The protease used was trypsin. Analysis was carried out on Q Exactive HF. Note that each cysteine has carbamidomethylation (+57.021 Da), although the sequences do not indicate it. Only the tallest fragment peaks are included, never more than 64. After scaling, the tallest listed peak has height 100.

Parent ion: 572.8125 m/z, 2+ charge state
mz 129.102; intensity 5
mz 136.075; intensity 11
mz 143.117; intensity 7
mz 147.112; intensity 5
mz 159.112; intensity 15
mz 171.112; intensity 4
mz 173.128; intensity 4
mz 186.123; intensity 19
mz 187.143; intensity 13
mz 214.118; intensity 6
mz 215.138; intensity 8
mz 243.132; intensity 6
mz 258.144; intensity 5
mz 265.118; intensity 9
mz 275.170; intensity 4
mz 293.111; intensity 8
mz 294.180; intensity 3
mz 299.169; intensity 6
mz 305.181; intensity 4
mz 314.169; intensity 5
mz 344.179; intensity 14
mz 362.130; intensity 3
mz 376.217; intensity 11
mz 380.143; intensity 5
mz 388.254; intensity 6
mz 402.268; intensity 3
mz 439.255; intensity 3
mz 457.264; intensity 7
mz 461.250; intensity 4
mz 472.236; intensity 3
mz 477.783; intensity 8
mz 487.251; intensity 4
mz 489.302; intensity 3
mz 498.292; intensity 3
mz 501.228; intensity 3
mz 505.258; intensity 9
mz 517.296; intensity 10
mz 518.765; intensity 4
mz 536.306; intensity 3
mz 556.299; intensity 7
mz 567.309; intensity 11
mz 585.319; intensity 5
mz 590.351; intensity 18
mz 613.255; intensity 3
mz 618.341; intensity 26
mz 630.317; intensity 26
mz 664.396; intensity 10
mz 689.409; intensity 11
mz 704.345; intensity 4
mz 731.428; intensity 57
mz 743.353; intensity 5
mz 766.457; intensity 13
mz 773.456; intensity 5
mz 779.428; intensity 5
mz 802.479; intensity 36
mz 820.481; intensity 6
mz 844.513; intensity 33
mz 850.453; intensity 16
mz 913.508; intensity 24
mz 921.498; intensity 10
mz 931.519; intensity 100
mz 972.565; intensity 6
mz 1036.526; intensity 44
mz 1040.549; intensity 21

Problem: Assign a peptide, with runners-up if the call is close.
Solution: NVEAILEASAK 99%

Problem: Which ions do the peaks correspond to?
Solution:
147.112 → y1 +K
305.181 → y3 +SA
376.217 → y4 +A
505.258 → y5 +E
618.341 → y6 +L
731.428 → y7 +I
214.118 → b2 +NV
129.102 → y1-H2O
487.251 → y5-H2O
186.123 → a2
314.169 → int EAI

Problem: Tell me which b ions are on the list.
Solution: b2.

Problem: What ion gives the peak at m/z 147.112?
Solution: The peak at m/z 147.112 comes from y1, that is, the last residue (K), charge 1+.